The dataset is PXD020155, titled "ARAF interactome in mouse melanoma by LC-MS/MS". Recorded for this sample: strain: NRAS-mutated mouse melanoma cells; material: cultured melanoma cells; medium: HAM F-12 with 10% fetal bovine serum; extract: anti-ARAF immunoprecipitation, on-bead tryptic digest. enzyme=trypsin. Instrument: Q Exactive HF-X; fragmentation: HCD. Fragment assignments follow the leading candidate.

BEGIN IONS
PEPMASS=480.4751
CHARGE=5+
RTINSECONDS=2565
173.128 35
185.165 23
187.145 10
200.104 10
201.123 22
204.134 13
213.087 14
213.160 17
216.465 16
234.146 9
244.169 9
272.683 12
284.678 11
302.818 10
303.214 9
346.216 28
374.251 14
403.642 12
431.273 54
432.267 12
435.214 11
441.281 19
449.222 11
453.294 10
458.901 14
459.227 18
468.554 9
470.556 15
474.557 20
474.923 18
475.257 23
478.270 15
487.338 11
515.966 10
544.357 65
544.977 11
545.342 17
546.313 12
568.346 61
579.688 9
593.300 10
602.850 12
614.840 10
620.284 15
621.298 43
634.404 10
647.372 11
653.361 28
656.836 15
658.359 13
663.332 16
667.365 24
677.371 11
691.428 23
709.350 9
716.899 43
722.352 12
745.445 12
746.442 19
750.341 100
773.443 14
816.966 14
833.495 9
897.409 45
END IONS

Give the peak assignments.
204.134 -> y2 | 568.346 -> y6 | 284.678 -> y6^2 | 833.495 -> y8 | 602.850 -> y11^2 | 667.365 -> y12^2 | 716.899 -> y13^2 | 478.270 -> y13^3 | 773.443 -> y14^2 | 515.966 -> y14^3 | 816.966 -> y15^2 | 544.977 -> y15^3 | 200.104 -> b2 | 441.281 -> b4 | 653.361 -> b6 | 658.359 -> y12-H2O^2

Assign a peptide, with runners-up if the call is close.
AQKLPDLSLVENKEHKPGPIGK, secure

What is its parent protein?
Protein PRRC2C (Prrc2c, Q3TLH4), residues 2050 to 2071.

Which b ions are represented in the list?
b2, b4 and b6.

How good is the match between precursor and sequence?
The m/z calculates to 480.4749, so the error is +0.5 ppm.